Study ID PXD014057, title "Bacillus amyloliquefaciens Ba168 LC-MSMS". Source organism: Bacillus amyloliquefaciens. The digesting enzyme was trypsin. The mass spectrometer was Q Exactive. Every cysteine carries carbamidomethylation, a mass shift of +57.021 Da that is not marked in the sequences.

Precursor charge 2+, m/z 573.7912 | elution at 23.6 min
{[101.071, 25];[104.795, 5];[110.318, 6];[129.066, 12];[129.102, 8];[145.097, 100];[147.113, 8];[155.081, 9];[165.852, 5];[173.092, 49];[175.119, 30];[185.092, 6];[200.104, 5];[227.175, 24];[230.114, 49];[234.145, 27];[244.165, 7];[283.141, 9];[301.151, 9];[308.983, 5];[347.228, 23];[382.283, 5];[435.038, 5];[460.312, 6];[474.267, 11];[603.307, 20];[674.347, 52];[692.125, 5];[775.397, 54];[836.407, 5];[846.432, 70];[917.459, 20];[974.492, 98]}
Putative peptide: TAGAATAEEAVR
Reliability: almost certain, 99%
Formula: C46H79N15O19 | Precursor mass error: +0.2 ppm | Explained intensity: 78% | Bonds covered: 8 of 11 | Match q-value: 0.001 | Protein match: Thiazole synthase (thiG, A0AAP3YFA3) | Residues: 72-83 | Observed mass: 1145.568 Da | Order not shown by the fragments: T1-A2, E9-V11
What each peak is:
{[101.071, 25] (int(AG-CO));[104.795, 5] (unassigned);[110.318, 6] (unassigned);[129.066, 12] (int(AG));[129.102, 8] (unassigned);[145.097, 100] (a(2));[147.113, 8] (unassigned);[155.081, 9] (b(2)-H2O);[165.852, 5] (unassigned);[173.092, 49] (b(2));[175.119, 30] (y(1));[185.092, 6] (unassigned);[200.104, 5] (int(AGA));[227.175, 24] (unassigned);[230.114, 49] (b(3));[234.145, 27] (unassigned);[244.165, 7] (unassigned);[283.141, 9] (b(4)-H2O);[301.151, 9] (b(4));[308.983, 5] (unassigned);[347.228, 23] (unassigned);[382.283, 5] (unassigned);[435.038, 5] (unassigned);[460.312, 6] (unassigned);[474.267, 11] (y(4));[603.307, 20] (y(5));[674.347, 52] (y(6));[692.125, 5] (unassigned);[775.397, 54] (y(7));[836.407, 5] (unassigned);[846.432, 70] (y(8));[917.459, 20] (unassigned);[974.492, 98] (y(10))}